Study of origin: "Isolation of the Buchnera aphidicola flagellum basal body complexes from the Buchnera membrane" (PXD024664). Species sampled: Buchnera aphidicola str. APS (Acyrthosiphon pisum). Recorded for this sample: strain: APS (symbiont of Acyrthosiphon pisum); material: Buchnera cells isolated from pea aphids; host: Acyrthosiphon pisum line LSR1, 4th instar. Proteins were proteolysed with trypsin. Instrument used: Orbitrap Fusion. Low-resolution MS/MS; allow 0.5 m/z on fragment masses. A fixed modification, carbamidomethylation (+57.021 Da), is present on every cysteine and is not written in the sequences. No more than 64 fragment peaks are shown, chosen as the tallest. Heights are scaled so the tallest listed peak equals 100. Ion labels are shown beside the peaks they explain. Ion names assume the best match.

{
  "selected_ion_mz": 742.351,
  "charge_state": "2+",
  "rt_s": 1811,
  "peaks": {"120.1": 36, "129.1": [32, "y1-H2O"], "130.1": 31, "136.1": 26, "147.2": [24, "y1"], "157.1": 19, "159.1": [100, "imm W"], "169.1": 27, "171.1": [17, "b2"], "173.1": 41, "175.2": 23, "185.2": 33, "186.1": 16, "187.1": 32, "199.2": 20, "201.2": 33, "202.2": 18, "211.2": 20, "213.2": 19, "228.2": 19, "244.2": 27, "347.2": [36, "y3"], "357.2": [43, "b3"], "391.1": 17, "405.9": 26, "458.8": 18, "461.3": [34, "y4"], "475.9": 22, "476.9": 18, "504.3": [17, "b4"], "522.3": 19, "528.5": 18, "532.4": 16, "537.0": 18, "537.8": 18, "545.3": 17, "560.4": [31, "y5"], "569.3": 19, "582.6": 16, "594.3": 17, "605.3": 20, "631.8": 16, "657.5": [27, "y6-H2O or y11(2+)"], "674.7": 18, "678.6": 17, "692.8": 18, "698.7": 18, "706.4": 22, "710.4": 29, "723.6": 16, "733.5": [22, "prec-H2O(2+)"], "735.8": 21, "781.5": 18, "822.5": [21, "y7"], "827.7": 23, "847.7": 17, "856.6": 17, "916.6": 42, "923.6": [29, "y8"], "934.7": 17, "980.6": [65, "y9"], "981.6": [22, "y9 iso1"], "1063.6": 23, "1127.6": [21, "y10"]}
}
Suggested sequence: LGWM[+15.9949]GTM[+15.9949]DVNSIK
Assignment confidence: near certain
Not ruled out: none in contention
Elemental formula: C63H102N16O21S2
Cleavages seen: 9 of 12
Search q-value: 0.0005
From protein: UPF0114 protein in repA1-repA2 intergenic region (BUpL02, Q9ZEZ0)
Position in protein: 94-106
Measured neutral mass: 1482.687 Da
Order taken from the database: L1-G2, M7-D8, S11-I12